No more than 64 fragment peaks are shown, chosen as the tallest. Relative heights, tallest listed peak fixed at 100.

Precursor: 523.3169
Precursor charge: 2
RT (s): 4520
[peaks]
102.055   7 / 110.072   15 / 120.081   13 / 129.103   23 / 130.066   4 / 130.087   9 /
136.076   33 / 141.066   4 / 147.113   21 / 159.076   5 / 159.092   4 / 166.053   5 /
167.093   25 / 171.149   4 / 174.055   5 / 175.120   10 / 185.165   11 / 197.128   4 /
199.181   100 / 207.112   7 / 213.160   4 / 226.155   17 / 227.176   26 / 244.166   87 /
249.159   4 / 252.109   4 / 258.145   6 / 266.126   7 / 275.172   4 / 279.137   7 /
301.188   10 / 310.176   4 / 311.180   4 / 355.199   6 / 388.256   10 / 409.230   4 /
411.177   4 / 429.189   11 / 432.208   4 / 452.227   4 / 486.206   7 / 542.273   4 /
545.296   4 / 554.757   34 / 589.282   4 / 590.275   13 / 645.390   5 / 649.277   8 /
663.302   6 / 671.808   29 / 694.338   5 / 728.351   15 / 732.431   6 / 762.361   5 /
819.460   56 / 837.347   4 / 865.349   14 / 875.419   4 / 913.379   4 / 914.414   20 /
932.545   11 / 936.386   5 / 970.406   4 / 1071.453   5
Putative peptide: ILSSSAVLQK - near certain, 98%
Modifications: none | Formula: C46H84N12O15 | Precursor mass error: +1.3 ppm | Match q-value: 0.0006 | Protein: Neurochondrin (NCDN, Q5ZIG0) | Location: 552-561 | Organism: Gallus gallus
Fragment annotation:
* 147.113 = y(1)
* 275.172 = y(2)
* 388.256 = y(3)
* 645.390 = y(6)
* 732.431 = y(7)
* 819.460 = y(8)
* 932.545 = y(9)
* 227.176 = b(2)
* 129.103 = y(1)-H2O
* 130.087 = y(1)-NH3
* 258.145 = y(2)-NH3
* 199.181 = a(2)

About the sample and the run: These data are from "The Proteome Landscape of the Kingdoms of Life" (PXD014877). Recorded for this sample: organism: Gallus gallus; fraction: high-pH fraction 7. The enzyme used for digestion was trypsin. Spectra from Q Exactive, fragmentation method HCD.